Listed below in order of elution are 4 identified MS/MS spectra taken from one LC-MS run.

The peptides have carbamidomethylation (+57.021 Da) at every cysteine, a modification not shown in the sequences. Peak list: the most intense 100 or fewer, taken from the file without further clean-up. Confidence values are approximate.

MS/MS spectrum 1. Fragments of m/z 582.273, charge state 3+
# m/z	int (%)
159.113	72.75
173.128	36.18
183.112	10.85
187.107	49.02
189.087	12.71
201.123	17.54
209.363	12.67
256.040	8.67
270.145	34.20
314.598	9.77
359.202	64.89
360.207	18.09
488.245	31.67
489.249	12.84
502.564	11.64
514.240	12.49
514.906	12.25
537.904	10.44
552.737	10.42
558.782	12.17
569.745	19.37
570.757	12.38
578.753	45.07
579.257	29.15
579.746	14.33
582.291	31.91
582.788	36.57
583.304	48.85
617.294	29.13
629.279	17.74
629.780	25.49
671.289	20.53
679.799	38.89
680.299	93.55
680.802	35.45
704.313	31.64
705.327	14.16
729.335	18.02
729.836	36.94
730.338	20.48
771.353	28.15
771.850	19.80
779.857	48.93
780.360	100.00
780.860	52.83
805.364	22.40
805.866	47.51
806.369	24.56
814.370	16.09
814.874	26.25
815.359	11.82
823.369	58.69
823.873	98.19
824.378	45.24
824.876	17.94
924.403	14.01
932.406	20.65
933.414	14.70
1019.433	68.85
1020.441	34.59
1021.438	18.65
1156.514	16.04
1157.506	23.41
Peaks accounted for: 159.113 (a2+), 173.128 (internal TV-CO), 183.112 (internal TV-H2O), 187.107 (b2+), 189.087 (internal ST), 201.123 (internal TV), 270.145 (b3-H2O+), 359.202 (y3+), 360.207 (y3+ iso1), 488.245 (y4+), 489.249 (y4+ iso1), 569.745 (y10-H2O++), 578.753 (y10++), 579.257 (y10++ iso1), 617.294 (y5+), 629.279 (b12++), 629.780 (b12++ iso1), 671.289 (y12-NH3++), 679.799 (y12++), 704.313 (y6+), 729.335 (y13++), 771.353 (y14-NH3++), 771.850 (y14-NH3++ iso1), 779.857 (y14++), 814.370 (y15-H2O++), 814.874 (y15-NH3++), 823.369 (y15++), 823.873 (y15++ iso1), 824.378 (y15++ iso2), 824.876 (y15++ iso3), 932.406 (y8+), 933.414 (y8+ iso1), 1019.433 (y9+), 1020.441 (y9+ iso1), 1021.438 (y9+ iso2), 1156.514 (y10+)
Candidate peptides: {"VSTVTTHSNNSEEPSR": "99%"}
Protein match: Clusterin (Clu, G3HNJ3)
Measured neutral mass: 1743.797 Da
Stretches of unproven order: P14-R16

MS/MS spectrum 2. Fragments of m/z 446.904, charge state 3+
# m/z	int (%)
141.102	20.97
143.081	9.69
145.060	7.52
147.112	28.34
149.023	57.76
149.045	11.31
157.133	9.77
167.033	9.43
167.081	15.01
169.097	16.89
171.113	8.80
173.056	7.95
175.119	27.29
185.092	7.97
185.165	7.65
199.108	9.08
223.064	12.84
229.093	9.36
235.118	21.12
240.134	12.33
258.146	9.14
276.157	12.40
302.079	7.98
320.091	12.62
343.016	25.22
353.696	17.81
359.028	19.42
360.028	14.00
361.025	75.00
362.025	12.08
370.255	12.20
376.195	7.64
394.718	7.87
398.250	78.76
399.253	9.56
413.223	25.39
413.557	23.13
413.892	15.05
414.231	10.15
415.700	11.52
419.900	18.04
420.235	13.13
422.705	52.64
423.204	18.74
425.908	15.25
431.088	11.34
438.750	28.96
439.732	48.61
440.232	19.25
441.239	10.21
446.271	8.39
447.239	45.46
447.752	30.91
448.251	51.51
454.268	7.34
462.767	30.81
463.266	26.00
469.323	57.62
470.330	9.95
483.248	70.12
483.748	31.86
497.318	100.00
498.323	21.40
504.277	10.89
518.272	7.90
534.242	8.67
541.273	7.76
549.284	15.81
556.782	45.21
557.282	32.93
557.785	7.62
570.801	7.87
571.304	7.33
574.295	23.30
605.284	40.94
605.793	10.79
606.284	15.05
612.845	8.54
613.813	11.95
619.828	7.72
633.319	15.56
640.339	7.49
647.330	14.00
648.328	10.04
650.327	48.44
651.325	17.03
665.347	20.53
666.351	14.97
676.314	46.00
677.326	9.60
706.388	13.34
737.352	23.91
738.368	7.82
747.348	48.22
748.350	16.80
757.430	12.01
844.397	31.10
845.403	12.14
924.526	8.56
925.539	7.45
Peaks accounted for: 147.112 (y1+), 171.113 (a2+), 199.108 (b2+), 258.146 (a3+), 413.223 (y11+++), 413.557 (y11+++ iso1), 413.892 (y11+++ iso2), 462.767 (y8++), 463.266 (y8++ iso1), 570.801 (y10++), 571.304 (y10++ iso1), 924.526 (y8+)
Candidate peptides: {"TPSEPQLRPEGK": "90%"}
Protein match: Hyaluronidase (Hyal2, A0A8C2N168)
Measured neutral mass: 1337.690 Da
Stretches of unproven order: S3-E4, P5-G11

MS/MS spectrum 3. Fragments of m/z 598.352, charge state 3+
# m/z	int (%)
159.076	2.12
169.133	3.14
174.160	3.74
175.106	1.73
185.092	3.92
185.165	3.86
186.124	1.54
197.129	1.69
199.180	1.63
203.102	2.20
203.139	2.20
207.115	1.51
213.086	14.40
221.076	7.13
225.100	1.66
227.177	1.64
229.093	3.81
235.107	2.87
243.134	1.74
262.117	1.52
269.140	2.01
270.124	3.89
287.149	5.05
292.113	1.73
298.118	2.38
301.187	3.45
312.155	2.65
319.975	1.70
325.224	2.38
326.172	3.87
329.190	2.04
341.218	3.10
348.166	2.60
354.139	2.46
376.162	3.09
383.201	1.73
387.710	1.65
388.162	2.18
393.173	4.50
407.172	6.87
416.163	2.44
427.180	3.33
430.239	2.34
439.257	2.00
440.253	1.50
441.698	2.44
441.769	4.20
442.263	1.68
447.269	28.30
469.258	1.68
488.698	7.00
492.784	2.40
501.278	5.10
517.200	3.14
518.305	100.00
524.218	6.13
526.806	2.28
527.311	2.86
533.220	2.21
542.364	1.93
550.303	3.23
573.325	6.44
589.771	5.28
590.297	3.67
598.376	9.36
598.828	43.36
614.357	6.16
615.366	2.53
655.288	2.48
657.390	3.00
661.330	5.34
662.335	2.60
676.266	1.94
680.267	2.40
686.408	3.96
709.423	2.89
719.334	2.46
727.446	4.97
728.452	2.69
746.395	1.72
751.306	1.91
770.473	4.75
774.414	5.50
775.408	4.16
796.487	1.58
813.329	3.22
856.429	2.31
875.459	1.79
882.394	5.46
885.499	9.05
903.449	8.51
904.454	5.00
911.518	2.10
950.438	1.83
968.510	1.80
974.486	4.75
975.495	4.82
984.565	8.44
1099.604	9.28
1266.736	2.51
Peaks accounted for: 175.106 (a2+), 185.092 (b2-H2O+), 203.102 (b2+), 441.769 (y8++), 573.325 (y5+), 686.408 (y6+), 911.518 (b9+), 1266.736 (y12+)
Candidate peptides: {"TTPVKPSSLPVIPDTIK": "90%"}
Measured neutral mass: 1792.034 Da
Stretches of unproven order: P3-K5, P6-L9, P10-V11, P13-K17

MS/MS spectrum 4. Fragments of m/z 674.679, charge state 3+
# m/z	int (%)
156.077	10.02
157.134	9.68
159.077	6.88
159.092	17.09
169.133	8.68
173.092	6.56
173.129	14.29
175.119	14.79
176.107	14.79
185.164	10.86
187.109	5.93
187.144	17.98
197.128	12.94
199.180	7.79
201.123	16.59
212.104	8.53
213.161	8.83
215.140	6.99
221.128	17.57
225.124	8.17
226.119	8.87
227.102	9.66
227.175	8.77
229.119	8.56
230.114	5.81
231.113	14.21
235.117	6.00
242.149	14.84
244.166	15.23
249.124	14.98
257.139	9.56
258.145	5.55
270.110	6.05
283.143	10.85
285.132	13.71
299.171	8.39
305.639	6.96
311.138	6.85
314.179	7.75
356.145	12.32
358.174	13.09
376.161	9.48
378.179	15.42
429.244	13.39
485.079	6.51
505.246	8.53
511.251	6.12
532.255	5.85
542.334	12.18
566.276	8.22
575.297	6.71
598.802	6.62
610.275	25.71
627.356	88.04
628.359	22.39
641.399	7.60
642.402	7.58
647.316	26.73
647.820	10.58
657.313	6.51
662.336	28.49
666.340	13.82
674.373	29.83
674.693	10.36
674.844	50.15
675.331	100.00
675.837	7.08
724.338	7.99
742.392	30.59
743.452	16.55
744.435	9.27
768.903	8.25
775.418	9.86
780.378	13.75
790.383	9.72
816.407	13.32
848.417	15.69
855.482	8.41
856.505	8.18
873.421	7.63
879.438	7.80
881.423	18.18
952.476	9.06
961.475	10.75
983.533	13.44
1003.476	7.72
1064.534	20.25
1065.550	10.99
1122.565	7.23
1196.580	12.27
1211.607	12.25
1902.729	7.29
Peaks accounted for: 175.119 (y1+), 225.124 (b2-NH3+), 242.149 (b2+), 257.139 (y4-NH3++), 314.179 (y5++), 627.356 (y5+), 628.359 (y5+ iso1), 742.392 (y6+), 855.482 (y7+), 983.533 (y9+)
Candidate peptides: {"LQEYGSIFTGALDPNLQR": "90%"}
Measured neutral mass: 2021.015 Da
Stretches of unproven order: L1-Q2, E3-T9, G10-A11, P14-Q17

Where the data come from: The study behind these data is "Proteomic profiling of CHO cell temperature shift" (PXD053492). The material is from Cricetulus griseus. The sample: strain: CHO-K1 (monoclonal antibody producing); material: cells; medium: SFM-II; treatment: temperature shift to 31 °C. Proteins were digested with trypsin. How were the spectra acquired? On Orbitrap Eclipse, using HCD.